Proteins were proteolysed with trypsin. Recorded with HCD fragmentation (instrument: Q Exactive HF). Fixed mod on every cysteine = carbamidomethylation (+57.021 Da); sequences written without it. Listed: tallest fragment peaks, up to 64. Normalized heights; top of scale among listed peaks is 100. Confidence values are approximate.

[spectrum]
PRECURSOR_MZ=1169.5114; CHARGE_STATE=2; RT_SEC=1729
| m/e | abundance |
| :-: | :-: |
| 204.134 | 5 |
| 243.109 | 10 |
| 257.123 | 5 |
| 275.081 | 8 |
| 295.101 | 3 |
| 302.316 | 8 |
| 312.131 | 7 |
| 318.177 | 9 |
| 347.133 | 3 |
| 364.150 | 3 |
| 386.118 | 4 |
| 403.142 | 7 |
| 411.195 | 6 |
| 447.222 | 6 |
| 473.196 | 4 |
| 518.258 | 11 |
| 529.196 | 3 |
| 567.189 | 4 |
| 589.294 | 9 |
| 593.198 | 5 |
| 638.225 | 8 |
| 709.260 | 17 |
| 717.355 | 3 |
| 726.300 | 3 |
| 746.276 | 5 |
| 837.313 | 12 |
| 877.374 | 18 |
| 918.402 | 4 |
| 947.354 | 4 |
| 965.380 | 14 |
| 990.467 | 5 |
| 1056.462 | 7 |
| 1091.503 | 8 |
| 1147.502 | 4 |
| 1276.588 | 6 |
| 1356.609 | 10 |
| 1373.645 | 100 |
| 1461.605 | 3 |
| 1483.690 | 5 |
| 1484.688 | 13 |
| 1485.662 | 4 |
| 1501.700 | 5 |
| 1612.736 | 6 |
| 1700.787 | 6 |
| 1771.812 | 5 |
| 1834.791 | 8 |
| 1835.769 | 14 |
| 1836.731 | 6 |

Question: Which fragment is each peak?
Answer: y2 at 204.134 | y3 at 318.177 | y4 at 447.222 | y5 at 518.258 | y6 at 589.294 | y7 at 717.355 | y8 at 877.374 | y9 at 990.467 | y10 at 1091.503 | y12 at 1276.588 | y13 at 1373.645 | y14 at 1501.700 | y16 at 1700.787 | y17 at 1771.812 | b3 at 275.081 | b5 at 567.189 | b6 at 638.225 | b7 at 709.260 | b8 at 837.313 | b9 at 965.380 | y13-NH3 at 1356.609 | y14-H2O at 1483.690 | y14-NH3 at 1484.688 | y15-NH3 at 1612.736 | b9-H2O at 947.354 | internal QQ at 257.123 | internal YEA at 364.150

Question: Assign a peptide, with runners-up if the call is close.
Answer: GGCYEAAQQPGQTICQAAENGK, probability 0.99